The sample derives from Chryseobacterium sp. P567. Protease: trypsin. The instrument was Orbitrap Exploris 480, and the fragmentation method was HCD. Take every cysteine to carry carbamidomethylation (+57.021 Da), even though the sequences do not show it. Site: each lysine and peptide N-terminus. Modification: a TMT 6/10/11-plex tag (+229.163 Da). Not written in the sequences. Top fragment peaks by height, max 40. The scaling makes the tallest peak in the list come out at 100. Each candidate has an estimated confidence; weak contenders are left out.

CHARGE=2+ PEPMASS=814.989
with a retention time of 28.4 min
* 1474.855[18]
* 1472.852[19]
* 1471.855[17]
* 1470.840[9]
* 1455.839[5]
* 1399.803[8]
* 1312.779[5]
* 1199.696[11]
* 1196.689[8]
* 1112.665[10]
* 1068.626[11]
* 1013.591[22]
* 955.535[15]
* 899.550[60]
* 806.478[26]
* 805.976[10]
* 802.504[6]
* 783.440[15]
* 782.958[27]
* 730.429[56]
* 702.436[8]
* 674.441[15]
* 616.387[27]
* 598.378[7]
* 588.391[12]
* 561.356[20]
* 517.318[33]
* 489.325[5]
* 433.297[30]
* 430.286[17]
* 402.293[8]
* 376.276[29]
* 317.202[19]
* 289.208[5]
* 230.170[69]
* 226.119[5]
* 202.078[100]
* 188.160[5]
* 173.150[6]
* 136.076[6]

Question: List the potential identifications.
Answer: SLSVNPQLQGK
Estimated confidence: confident
Not ruled out: nothing close

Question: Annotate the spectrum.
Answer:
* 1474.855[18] ?
* 1472.852[19] ?
* 1471.855[17] ?
* 1470.840[9] ?
* 1455.839[5] ?
* 1399.803[8] ?
* 1312.779[5] y10
* 1199.696[11] y9
* 1196.689[8] b9
* 1112.665[10] y8
* 1068.626[11] b8
* 1013.591[22] y7
* 955.535[15] b7
* 899.550[60] y6
* 806.478[26] parent-NH3(2+)
* 805.976[10] ?
* 802.504[6] y5
* 783.440[15] ?
* 782.958[27] ?
* 730.429[56] b5
* 702.436[8] a5
* 674.441[15] y4
* 616.387[27] b4
* 598.378[7] b4-H2O
* 588.391[12] a4
* 561.356[20] y3
* 517.318[33] b3
* 489.325[5] a3
* 433.297[30] y2
* 430.286[17] b2
* 402.293[8] a2
* 376.276[29] y1
* 317.202[19] b1
* 289.208[5] a1
* 230.170[69] tag ion
* 226.119[5] internal PQ
* 202.078[100] ?
* 188.160[5] ?
* 173.150[6] ?
* 136.076[6] ?

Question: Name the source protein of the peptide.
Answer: GNAT family N-acetyltransferase (QX233_14970, A0AAJ1VNE4, Chryseobacterium gambrini), residues 82 to 92.

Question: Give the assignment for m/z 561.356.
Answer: The signal at m/z 561.356 is annotated y3: the last 3 residues (QGK), charge 1+.

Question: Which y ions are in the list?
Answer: y1, y2, y3, y4, y5, y6, y7, y8, y9 and y10.

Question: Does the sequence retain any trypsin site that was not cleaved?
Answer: No site was missed.